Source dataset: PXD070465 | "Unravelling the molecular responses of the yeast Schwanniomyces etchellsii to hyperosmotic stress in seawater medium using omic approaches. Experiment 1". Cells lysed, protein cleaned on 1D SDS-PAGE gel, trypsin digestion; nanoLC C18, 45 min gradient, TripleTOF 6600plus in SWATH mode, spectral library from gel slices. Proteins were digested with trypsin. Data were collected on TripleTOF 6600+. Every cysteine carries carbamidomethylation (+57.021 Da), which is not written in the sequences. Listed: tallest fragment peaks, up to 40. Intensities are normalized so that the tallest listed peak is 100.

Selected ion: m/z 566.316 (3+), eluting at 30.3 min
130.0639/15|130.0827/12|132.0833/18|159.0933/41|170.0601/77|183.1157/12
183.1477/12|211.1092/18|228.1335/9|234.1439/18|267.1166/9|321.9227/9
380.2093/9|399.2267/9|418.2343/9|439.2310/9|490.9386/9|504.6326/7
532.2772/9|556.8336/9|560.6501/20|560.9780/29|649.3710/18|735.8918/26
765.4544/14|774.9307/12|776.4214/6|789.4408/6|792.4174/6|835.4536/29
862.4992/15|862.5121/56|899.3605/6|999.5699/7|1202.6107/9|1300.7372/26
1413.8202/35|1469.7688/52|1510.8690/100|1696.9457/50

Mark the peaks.
159.0933,imm. W
234.1439,y2
399.2267,internal PITS
418.2343,b7^2
439.2310,internal TSLH
556.8336,y10^2
560.6501,prec-17^3
649.3710,internal PITSLH
765.4544,y7
835.4536,b7
862.4992,y8
999.5699,y9
1300.7372,y12
1413.8202,y13
1510.8690,y14
1696.9457,prec

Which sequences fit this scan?
WPITSLHPFGTLISK (90%)

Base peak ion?
You are looking at y14 at m/z 1510.8690, which corresponds to the last 14 residues (PITSLHPFGTLISK), charge 1+.

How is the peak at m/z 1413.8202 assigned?
m/z 1413.8202 corresponds to y13, i.e. the last 13 residues (ITSLHPFGTLISK), charge 1+.

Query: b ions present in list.
b7.